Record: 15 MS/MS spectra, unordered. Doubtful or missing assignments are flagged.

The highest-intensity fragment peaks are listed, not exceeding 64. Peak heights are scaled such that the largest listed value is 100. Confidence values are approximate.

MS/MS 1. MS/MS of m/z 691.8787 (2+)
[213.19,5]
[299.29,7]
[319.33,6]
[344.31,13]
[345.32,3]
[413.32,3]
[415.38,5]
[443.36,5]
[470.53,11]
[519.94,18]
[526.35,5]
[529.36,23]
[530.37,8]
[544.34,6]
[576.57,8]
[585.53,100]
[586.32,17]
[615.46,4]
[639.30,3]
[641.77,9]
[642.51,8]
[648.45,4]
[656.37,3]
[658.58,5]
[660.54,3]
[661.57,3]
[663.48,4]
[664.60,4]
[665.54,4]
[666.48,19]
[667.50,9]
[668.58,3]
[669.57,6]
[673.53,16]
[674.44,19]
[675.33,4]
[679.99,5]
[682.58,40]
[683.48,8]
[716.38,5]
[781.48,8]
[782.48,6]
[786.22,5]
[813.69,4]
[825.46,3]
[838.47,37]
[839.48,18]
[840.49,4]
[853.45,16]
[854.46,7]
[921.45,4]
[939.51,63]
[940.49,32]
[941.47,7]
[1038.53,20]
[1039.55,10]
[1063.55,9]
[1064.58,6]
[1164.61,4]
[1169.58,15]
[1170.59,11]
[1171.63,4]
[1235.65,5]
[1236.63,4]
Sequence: no reliable match

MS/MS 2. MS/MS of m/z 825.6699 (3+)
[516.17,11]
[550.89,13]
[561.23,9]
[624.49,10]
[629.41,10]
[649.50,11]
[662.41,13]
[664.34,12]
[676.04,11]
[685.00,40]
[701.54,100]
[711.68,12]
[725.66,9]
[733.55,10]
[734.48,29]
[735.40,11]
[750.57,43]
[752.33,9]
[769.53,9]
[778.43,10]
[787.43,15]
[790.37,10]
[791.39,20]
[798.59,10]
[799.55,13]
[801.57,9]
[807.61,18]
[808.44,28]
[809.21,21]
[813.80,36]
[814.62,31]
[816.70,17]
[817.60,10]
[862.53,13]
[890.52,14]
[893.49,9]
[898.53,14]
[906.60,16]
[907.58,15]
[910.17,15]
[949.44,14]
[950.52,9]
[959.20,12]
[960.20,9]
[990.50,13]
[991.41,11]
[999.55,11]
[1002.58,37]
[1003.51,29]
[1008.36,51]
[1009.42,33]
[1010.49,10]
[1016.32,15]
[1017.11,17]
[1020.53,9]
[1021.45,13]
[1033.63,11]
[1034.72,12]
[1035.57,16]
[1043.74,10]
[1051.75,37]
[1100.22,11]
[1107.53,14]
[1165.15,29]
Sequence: NADM(+15.99)SEDM(+15.99)QQDAVDC(+57.02)ATTALEK
Match confidence: strong
Mods: oxidation on M4, oxidation on M8 and carbamidomethylation on C15; Formula: C95H155N27O44S3; Theoretical neutral mass: 2473.9883 Da; Backbone bonds with an ion: 9 of 21
Identified fragments: 561.23: y5+, 662.41: y6+, 733.55: y7+, 893.49: y8+, 1107.53: y10+, 906.60: y16++, 664.34: b6+, 649.50: b11++, 685.00: b12++, 734.48: b13++, 1165.15: b21++, 990.50: y9-H2O+, 1008.36: y9+ or b18++

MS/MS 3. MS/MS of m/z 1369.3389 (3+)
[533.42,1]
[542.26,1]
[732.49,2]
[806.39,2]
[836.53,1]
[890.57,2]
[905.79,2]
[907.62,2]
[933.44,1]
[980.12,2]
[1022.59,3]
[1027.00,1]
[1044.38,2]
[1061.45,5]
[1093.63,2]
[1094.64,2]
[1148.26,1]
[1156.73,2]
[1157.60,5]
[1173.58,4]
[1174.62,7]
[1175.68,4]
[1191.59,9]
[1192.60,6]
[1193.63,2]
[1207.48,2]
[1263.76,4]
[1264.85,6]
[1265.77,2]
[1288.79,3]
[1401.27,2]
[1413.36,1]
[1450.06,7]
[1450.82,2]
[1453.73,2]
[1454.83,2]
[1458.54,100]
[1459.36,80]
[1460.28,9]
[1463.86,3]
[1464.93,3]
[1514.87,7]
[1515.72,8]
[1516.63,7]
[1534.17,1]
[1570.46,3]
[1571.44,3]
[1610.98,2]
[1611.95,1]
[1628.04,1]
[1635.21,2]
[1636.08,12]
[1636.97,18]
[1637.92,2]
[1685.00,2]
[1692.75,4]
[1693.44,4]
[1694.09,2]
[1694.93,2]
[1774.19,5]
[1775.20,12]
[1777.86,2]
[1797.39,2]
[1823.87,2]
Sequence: SGNSDVYINQIPGGQYTNLQFQAFSLGLADQFEEVKK
Match confidence: strong
Mods: none; Formula: C184H277N47O60; Theoretical neutral mass: 4105.0069 Da; Backbone bonds with an ion: 11 of 36
Identified fragments: 907.62: y7+, 1022.59: y8+, 1093.63: y9+, 1263.76: y11+, 1463.86: y13+, 732.49: y13++, 1156.73: y20++, 1207.48: y21++, 1458.54: y26++, 1514.87: y27++, 1636.08: y29++, 1774.19: y31++, 1191.59: b11+, 1061.45: b10-NH3+, 1173.58: b11-H2O+, 1174.62: b11-NH3+, 1094.64: y9+ iso1, 1175.68: b11-NH3+ iso1, 1192.60: b11+ iso1, 1464.93: y13+ iso1

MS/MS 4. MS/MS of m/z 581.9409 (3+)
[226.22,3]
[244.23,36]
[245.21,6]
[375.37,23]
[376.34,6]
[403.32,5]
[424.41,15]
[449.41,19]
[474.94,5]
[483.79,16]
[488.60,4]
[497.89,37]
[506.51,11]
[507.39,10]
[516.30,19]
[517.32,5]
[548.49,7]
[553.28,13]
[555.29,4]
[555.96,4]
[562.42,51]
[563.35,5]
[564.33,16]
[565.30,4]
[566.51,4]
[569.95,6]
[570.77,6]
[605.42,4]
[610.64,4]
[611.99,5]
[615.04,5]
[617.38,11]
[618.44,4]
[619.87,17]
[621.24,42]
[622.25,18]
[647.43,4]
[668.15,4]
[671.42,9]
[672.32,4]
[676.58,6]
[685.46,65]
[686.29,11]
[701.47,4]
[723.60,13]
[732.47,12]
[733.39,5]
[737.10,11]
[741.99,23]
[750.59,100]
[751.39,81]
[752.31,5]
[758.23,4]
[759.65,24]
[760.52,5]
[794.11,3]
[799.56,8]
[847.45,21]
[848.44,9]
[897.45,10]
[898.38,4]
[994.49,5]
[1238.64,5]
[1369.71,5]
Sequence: RVFITDDFEDMMPK
Match confidence: very strong
Mods: none; Formula: C77H118N18O24S2; Theoretical neutral mass: 1742.8008 Da; Backbone bonds with an ion: 11 of 13
Identified fragments: 244.23: y2+, 621.24: y5+, 897.45: y7+, 449.41: y7++, 564.33: y9++, 615.04: y10++, 671.42: y11++, 403.32: b3+, 516.30: b4+, 617.38: b5+, 732.47: b6+, 847.45: b7+, 424.41: b7++, 497.89: b8++, 562.42: b9++, 1238.64: b10+, 619.87: b10++, 1369.71: b11+, 685.46: b11++, 799.56: b13++, 226.22: y2-H2O+, 555.29: y9-H2O++, 553.28: b9-H2O++, 741.99: b12-H2O++, 375.37: y3+ or a3+, 506.51: y4+ or y8++, 750.59: y6+ or b12++, 517.32: b4+ iso1, 618.44: b5+ iso1, 622.25: y5+ iso1, 848.44: b7+ iso1, 898.38: y7+ iso1

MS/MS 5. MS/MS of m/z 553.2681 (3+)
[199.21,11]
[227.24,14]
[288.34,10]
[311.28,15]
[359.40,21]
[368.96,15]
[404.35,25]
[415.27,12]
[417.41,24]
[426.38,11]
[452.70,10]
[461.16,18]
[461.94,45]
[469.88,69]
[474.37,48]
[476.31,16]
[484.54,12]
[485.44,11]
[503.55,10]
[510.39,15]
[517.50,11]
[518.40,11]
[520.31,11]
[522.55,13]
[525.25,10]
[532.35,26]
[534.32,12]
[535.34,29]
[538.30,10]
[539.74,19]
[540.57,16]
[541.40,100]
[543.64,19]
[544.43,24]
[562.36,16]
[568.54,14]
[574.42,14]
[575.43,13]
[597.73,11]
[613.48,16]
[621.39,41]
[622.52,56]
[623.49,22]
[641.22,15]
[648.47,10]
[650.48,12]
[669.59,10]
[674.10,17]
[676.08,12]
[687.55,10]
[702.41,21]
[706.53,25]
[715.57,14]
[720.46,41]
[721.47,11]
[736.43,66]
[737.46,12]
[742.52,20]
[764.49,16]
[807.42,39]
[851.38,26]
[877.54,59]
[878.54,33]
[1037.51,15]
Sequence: IDSVFGTMADFDALR
Match confidence: very strong
Mods: none; Formula: C73H112N18O24S; Theoretical neutral mass: 1656.7818 Da; Backbone bonds with an ion: 12 of 14
Identified fragments: 288.34: y2+, 359.40: y3+, 474.37: y4+, 621.39: y5+, 311.28: y5++, 736.43: y6+, 368.96: y6++, 807.42: y7+, 404.35: y7++, 469.88: y8++, 520.31: y9++, 622.52: y11++, 715.57: y13++, 415.27: b4+, 562.36: b5+, 720.46: b7+, 851.38: b8+, 426.38: b8++, 461.94: b9++, 1037.51: b10+, 650.48: b12++, 742.52: b14++, 702.41: b7-H2O+, 417.41: b8-H2O++, 510.39: b10-H2O++, 534.32: a5+, 721.47: b7+ iso1, 737.46: y6+ iso1

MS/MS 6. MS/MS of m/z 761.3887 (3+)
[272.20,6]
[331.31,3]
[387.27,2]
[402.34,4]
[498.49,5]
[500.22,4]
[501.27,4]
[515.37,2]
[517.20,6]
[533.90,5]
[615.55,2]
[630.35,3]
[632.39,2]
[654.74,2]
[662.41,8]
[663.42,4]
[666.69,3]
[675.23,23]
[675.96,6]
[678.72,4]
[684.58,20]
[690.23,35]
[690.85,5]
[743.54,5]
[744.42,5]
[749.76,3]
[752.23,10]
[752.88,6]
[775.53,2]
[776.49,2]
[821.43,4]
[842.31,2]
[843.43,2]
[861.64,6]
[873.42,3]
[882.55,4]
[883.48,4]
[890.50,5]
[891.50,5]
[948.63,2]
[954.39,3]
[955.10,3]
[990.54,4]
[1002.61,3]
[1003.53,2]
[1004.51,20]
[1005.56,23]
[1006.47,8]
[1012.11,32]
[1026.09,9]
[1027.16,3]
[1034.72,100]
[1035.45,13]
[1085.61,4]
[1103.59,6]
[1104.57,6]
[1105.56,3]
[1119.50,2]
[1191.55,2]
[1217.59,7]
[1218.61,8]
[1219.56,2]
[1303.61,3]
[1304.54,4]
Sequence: TIPEASALSLILAENEENDPR
Match confidence: strong
Mods: none; Formula: C97H160N26O37; Theoretical neutral mass: 2281.1438 Da; Backbone bonds with an ion: 7 of 20
Identified fragments: 272.20: y2+, 387.27: y3+, 630.35: y5+, 873.42: y7+, 1002.61: y8+, 1034.72: y19++, 891.50: b17++, 948.63: b18++, 1003.53: y8+ iso1

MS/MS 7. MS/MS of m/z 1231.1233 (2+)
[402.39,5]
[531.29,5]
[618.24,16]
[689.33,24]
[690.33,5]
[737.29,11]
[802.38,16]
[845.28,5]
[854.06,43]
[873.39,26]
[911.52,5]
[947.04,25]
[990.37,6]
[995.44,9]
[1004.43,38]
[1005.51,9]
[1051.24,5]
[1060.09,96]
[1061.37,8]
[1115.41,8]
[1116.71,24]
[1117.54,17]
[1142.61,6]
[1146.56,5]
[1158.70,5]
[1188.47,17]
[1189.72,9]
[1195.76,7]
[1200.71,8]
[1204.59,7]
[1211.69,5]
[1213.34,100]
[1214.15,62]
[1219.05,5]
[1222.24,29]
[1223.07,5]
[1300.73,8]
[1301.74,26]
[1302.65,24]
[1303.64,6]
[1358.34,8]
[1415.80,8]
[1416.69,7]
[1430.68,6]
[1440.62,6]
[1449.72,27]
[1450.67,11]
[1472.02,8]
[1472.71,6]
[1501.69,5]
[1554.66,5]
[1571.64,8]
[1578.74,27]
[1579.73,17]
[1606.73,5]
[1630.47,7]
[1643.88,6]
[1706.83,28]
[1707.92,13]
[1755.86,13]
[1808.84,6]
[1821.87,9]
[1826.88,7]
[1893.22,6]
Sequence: QTLPEADKEFNAIMALASEVQR
Match confidence: very strong
Mods: none; Formula: C106H173N29O36S; Theoretical neutral mass: 2460.2319 Da; Backbone bonds with an ion: 16 of 21
Identified fragments: 531.29: y4+, 618.24: y5+, 689.33: y6+, 802.38: y7+, 873.39: y8+, 1004.43: y9+, 1117.54: y10+, 1188.47: y11+, 1302.65: y12+, 1449.72: y13+, 1578.74: y14+, 1706.83: y15+, 854.06: y15++, 1821.87: y16+, 911.52: y16++, 947.04: y17++, 1060.09: y19++, 1116.71: y20++, 737.29: b7-H2O+, 995.44: b9-NH3+, 1142.61: b10-NH3+, 1440.62: b13-NH3+, 1571.64: b14-NH3+, 1755.86: b16-NH3+, 1826.88: b17-NH3+, 1222.24: prec-H2O++, 690.33: y6+ iso1, 1005.51: y9+ iso1, 1303.64: y12+ iso1, 1450.67: y13+ iso1, 1579.73: y14+ iso1, 1707.92: y15+ iso1

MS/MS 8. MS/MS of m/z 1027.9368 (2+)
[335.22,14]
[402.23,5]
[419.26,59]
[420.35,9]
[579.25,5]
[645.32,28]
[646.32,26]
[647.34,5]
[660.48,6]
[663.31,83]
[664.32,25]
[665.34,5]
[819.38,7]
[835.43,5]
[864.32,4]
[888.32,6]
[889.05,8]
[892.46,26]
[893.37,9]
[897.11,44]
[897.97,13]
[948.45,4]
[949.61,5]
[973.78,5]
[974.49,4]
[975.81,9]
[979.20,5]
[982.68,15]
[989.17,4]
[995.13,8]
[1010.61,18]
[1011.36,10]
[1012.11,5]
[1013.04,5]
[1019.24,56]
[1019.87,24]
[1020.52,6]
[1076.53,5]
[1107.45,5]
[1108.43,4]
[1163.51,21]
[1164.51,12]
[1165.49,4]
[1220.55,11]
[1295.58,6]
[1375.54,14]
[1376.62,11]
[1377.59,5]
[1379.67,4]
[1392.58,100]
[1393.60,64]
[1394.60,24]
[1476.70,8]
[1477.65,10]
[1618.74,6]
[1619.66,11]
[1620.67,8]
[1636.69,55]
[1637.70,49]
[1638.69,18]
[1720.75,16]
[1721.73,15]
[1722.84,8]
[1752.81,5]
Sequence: RFDC(+57.02)PSESGALGDQAEC(+57.02)R
Match confidence: very strong
Mods: carbamidomethylation on C4 and carbamidomethylation on C17; Formula: C81H127N27O32S2; Theoretical neutral mass: 2053.8582 Da; Backbone bonds with an ion: 9 of 17
Identified fragments: 335.22: y2+, 663.31: y5+, 835.43: y7+, 948.45: y8+, 1076.53: y10+, 1163.51: y11+, 1379.67: y13+, 1476.70: y14+, 1636.69: y15+, 419.26: b3+, 579.25: b4+, 892.46: b7+, 1107.45: b10+, 1220.55: b11+, 1392.58: b13+, 1720.75: b16+, 645.32: y5-H2O+, 1618.74: y15-H2O+, 1619.66: y15-NH3+, 402.23: b3-NH3+, 1375.54: b13-NH3+, 864.32: a7+, 1019.24: prec-H2O++, 420.35: b3+ iso1, 664.32: y5+ iso1, 893.37: b7+ iso1, 1108.43: b10+ iso1, 1164.51: y11+ iso1, 1376.62: b13-NH3+ iso1, 1393.60: b13+ iso1, 1620.67: y15-NH3+ iso1, 1637.70: y15+ iso1, 1721.73: b16+ iso1

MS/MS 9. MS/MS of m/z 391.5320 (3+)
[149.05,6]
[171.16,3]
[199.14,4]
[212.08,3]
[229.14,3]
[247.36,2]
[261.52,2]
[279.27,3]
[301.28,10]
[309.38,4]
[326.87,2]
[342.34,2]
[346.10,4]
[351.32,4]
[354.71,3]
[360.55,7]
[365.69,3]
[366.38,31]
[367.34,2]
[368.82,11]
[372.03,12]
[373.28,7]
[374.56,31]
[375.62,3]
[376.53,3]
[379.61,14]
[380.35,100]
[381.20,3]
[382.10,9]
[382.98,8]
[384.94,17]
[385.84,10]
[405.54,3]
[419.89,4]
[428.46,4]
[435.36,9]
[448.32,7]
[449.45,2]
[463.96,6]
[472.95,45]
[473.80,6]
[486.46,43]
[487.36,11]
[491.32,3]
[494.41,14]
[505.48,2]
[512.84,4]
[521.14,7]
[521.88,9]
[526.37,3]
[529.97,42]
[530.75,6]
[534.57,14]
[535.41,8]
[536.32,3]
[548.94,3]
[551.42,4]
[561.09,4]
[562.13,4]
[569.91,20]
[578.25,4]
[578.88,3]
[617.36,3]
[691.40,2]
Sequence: NNRPENFGPK
Match confidence: very strong
Mods: none; Formula: C50H77N17O16; Theoretical neutral mass: 1171.5734 Da; Backbone bonds with an ion: 5 of 9
Identified fragments: 301.28: y3+, 448.32: y4+, 691.40: y6+, 472.95: y8++, 529.97: y9++, 229.14: b2+, 449.45: y4+ iso1

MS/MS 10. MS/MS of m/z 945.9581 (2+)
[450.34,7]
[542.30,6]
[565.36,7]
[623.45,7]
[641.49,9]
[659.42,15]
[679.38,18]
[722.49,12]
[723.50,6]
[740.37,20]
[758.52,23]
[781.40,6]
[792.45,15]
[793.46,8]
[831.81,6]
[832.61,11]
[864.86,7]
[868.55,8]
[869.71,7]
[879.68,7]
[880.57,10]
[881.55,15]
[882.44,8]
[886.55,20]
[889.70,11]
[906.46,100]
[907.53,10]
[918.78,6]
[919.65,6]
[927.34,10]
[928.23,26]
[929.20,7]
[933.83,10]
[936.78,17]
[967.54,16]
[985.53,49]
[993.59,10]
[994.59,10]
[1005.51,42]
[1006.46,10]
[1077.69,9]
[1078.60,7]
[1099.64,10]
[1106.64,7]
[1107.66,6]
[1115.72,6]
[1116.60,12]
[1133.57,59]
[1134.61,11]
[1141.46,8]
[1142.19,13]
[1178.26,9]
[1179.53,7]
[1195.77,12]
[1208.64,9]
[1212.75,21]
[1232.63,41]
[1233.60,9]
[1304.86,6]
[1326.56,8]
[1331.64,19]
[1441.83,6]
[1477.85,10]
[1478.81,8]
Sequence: DLTTEVVQVNLNDGMDK
Match confidence: very strong
Mods: none; Formula: C78H131N21O31S; Theoretical neutral mass: 1889.9041 Da; Backbone bonds with an ion: 10 of 16
Identified fragments: 450.34: y4+, 565.36: y5+, 679.38: y6+, 792.45: y7+, 906.46: y8+, 1005.51: y9+, 1133.57: y10+, 1232.63: y11+, 1331.64: y12+, 781.40: y14++, 659.42: b6+, 758.52: b7+, 886.55: b8+, 985.53: b9+, 1099.64: b10+, 1212.75: b11+, 1441.83: b13+, 1115.72: y10-H2O+, 1116.60: y10-NH3+, 542.30: b5-H2O+, 641.49: b6-H2O+, 740.37: b7-H2O+, 868.55: b8-H2O+, 967.54: b9-H2O+, 1195.77: b11-NH3+, 793.46: y7+ iso1, 907.53: y8+ iso1, 1006.46: y9+ iso1, 1134.61: y10+ iso1, 1233.60: y11+ iso1

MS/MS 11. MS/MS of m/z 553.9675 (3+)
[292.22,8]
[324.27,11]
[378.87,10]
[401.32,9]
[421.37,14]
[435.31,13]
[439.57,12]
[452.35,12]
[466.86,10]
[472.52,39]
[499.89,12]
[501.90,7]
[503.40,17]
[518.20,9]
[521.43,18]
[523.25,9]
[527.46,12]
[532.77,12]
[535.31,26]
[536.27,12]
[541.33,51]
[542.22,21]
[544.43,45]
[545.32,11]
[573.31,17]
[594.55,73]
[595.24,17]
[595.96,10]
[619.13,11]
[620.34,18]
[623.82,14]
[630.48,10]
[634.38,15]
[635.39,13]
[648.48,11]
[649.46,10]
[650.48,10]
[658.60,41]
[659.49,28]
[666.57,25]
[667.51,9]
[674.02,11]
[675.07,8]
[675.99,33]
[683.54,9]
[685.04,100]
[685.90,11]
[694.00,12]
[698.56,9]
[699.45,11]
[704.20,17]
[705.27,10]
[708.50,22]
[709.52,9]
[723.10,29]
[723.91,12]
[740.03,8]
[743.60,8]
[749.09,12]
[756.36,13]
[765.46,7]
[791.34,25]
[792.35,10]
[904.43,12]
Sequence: YKEVVHLSMGDILR
Match confidence: very strong
Mods: none; Formula: C74H122N20O21S; Theoretical neutral mass: 1658.8814 Da; Backbone bonds with an ion: 9 of 13
Identified fragments: 401.32: y3+, 573.31: y5+, 791.34: y7+, 904.43: y8+, 521.43: y9++, 620.34: y11++, 685.04: y12++, 749.09: y13++, 292.22: b2+, 756.36: b6+, 378.87: b6++, 435.31: b7++, 544.43: b9++, 630.48: b11++, 743.60: b13++, 675.99: y12-H2O++, 792.35: y7+ iso1

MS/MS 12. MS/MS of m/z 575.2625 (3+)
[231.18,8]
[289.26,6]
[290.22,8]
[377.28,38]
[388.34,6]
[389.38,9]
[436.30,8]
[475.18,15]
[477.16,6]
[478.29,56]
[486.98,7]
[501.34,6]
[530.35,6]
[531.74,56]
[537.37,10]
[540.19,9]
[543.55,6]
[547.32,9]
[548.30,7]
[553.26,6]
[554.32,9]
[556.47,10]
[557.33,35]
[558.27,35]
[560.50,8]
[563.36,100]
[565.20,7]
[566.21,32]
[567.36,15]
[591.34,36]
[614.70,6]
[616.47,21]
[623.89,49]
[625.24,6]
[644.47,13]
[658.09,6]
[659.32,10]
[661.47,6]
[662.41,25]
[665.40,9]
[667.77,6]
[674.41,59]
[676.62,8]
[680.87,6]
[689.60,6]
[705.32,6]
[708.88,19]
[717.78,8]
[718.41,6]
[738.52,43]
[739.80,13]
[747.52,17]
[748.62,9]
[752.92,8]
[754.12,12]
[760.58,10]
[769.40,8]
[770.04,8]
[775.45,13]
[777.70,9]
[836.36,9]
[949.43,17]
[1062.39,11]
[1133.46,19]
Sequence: DDDETEMIIALTSDR
Match confidence: very strong
Mods: none; Formula: C69H114N18O31S; Theoretical neutral mass: 1722.7618 Da; Backbone bonds with an ion: 10 of 14
Identified fragments: 290.22: y2+, 377.28: y3+, 478.29: y4+, 591.34: y5+, 662.41: y6+, 775.45: y7+, 388.34: y7++, 625.24: y11++, 747.52: y13++, 231.18: b2+, 475.18: b4+, 705.32: b6+, 836.36: b7+, 949.43: b8+, 1062.39: b9+, 531.74: b9++, 1133.46: b10+, 623.89: b11++, 674.41: b12++, 717.78: b13++, 644.47: y6-H2O+, 501.34: y9-H2O++, 616.47: y11-H2O++, 680.87: y12-H2O++, 738.52: y13-H2O++, 665.40: b12-H2O++, 708.88: b13-H2O++, 558.27: b10-H2O++ or b5-H2O+

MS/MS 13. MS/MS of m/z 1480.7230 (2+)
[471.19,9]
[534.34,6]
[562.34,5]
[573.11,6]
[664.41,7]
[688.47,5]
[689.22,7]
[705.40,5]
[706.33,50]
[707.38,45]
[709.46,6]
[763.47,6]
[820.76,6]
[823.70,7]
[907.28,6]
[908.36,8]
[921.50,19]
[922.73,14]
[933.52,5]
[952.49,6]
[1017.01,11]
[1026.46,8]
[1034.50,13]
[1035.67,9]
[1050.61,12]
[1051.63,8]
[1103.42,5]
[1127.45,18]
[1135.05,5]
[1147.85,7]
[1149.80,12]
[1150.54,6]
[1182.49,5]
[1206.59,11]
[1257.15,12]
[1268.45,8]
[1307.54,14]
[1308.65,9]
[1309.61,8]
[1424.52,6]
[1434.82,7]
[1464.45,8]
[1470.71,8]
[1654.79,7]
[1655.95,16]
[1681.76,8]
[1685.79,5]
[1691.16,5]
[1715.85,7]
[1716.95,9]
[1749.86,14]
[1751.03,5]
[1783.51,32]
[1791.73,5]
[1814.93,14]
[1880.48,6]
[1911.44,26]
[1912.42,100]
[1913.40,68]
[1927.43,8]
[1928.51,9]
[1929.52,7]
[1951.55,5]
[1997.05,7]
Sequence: GYEVLFLVEPVDEYC(+57.02)IQSLPEFEGK
Match confidence: strong
Mods: carbamidomethylation on C15; Formula: C137H202N28O43S; Theoretical neutral mass: 2959.4201 Da; Backbone bonds with an ion: 8 of 24
Identified fragments: 706.33: y6+, 1034.50: y9+, 1307.54: y11+, 1470.71: y12+, 562.34: b5+, 709.46: b6+, 921.50: b8+, 1050.61: b9+, 688.47: y6-H2O+, 689.22: y6-NH3+, 534.34: a5+, 1035.67: y9+ iso1, 1051.63: b9+ iso1, 1308.65: y11+ iso1

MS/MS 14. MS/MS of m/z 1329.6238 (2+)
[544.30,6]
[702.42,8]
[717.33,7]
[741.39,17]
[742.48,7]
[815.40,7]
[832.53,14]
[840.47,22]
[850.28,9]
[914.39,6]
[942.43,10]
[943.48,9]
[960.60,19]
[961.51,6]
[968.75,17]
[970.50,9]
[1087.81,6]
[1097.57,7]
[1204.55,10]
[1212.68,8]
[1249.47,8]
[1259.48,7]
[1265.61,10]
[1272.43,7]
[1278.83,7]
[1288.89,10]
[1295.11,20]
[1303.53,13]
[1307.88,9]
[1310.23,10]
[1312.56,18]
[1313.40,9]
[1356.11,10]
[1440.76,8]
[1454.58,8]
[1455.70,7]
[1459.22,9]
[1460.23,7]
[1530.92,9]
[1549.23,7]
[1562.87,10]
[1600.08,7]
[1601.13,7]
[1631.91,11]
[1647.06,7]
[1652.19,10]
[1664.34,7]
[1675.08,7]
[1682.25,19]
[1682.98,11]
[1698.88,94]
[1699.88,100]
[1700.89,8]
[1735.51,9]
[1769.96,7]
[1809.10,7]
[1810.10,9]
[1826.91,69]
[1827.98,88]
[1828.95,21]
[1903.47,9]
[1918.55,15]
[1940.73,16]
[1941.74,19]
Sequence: DGFNDVAIGAPFENNEGAVYIFNGK
Match confidence: strong
Mods: none; Formula: C120H172N30O39; Theoretical neutral mass: 2657.2398 Da; Backbone bonds with an ion: 10 of 24
Identified fragments: 741.39: y6+, 840.47: y7+, 968.75: y9+, 1097.57: y10+, 1454.58: y13+, 1698.88: y15+, 850.28: y15++, 1769.96: y16+, 1826.91: y17+, 970.50: y18++, 1272.43: y24++, 832.53: b8+, 960.60: b10+, 1204.55: b12+, 1809.10: y17-H2O+, 702.42: b7-NH3+, 815.40: b8-NH3+, 942.43: b10-H2O+, 742.48: y6+ iso1, 961.51: b10+ iso1, 1455.70: y13+ iso1, 1699.88: y15+ iso1, 1827.98: y17+ iso1

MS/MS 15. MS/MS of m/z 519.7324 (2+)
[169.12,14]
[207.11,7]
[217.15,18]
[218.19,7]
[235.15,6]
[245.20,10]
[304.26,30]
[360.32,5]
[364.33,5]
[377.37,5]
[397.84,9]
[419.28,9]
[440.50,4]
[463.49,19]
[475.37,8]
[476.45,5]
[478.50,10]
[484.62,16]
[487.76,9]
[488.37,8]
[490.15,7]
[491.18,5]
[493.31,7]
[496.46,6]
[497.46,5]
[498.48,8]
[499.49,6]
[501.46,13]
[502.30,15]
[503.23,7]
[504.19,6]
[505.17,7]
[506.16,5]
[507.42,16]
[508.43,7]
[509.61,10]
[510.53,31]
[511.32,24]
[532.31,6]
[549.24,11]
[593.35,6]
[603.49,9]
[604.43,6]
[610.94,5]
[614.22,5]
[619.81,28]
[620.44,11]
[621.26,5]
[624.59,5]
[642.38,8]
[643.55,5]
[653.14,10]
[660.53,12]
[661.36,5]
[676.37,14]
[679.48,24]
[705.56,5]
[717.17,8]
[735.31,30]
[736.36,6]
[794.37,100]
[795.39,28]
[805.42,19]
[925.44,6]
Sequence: LMDM(+15.99)LDER
Match confidence: very strong
Mods: oxidation on M4; Formula: C41H71N11O16S2; Theoretical neutral mass: 1037.4522 Da; Backbone bonds with an ion: 6 of 7
Identified fragments: 304.26: y2+, 419.28: y3+, 532.31: y4+, 679.48: y5+, 794.37: y6+, 397.84: y6++, 925.44: y7+, 463.49: y7++, 245.20: b2+, 360.32: b3+, 507.42: b4+, 620.44: b5+, 735.31: b6+, 217.15: a2+, 510.53: prec-H2O++, 621.26: b5+ iso1, 736.36: b6+ iso1, 795.39: y6+ iso1

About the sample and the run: This one is from Magallana gigas. Protease used: trypsin. MS2 resolution: low (0.5 m/z tolerance).